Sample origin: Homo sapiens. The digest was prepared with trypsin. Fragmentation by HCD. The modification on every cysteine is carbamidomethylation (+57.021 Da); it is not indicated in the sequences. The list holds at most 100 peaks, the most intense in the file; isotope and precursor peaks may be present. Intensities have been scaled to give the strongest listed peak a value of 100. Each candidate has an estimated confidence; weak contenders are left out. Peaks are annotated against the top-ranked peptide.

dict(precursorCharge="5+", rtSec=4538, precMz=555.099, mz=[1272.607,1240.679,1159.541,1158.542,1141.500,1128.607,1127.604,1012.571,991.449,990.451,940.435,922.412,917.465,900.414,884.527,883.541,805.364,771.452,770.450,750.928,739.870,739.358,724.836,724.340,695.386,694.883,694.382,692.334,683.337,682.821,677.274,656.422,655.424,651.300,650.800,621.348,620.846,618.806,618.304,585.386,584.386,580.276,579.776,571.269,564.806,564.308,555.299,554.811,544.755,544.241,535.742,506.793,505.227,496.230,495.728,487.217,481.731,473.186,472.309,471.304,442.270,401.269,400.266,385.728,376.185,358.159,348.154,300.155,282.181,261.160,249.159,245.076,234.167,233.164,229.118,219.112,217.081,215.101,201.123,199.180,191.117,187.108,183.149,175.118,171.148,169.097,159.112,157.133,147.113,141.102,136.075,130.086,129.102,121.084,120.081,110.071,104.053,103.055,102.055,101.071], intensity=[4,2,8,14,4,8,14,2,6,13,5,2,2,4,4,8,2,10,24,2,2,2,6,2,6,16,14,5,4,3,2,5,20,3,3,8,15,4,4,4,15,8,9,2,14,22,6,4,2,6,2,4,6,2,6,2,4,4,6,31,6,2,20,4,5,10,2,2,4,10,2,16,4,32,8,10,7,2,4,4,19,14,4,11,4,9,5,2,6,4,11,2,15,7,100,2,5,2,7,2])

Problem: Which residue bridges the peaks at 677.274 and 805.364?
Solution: Delta = 128.090; match: lysine (K) (residue mass 128.095).

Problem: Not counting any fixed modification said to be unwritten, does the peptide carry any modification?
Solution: None.

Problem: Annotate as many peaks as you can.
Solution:
* 120.081 = immonium F
* 233.164 = int(IF-CO)
* 471.304 = y4
* 770.450 = y7
* 564.308 = y10^2+
* 400.266 = y3
* 655.424 = y6
* 191.117 = a2
* 694.883 = y12^2+ 13C
* 245.076 = int(DE)
* 620.846 = y11^2+
* 584.386 = y5
* 1158.542 = b11
* 1127.604 = y10
* 694.382 = y12^2+
* 564.806 = y10^2+ 13C
* 990.451 = b9
* 175.118 = y1
* 358.159 = int(IDE)
* 261.160 = int(IF)
* 219.112 = b2
* 771.452 = y7 13C
* 579.776 = b11^2+
* 169.097 = int(AP)
* 1128.607 = y10 13C
* 1159.541 = b11 13C
* 883.541 = y8
* 580.276 = b11^2+ 13C
* 621.348 = y11^2+ 13C
* 229.118 = int(ID)
* 217.081 = int(DE-CO)
* 121.084 = immonium F 13C
* 102.055 = immonium E
* 472.309 = y4 13C
* 695.386 = y12^2+ 13C2
* 991.449 = b9 13C
* 505.227 = int(FIDE)
* 442.270 = y8^2+
* 495.728 = b9^2+
* 376.185 = int(FID)
* 656.422 = y6 13C
* 141.102 = int(AP-CO)
* 585.386 = y5 13C
* 234.167 = int(IF-CO) 13C
* 201.123 = int(ID-CO)
* 473.186 = int(DELD)
* 282.181 = int(PAI)
* 385.728 = y7^2+
* 506.793 = y9^2+
* 348.154 = b3
* 300.155 = int(LDA)
* 401.269 = y3 13C
* 805.364 = b7
* 496.230 = b9^2+ 13C
* 1012.571 = y9
* 1240.679 = y11
* 750.928 = y13^2+
* 487.217 = b9-NH3^2+
* 677.274 = b6
* 535.742 = b10-NH3^2+

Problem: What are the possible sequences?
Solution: AFEEAEKNAPAIIFIDELDAIAPKR
Probability correct: 0.99

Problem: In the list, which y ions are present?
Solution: y1, y3, y4, y5, y6, y7, y8, y9, y10, y11, y12 and y13.

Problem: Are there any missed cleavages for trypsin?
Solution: Missed sites: 2, after K7 and K24.

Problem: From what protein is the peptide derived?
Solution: Transitional endoplasmic reticulum ATPase (VCP, P55072), residues 289 to 313.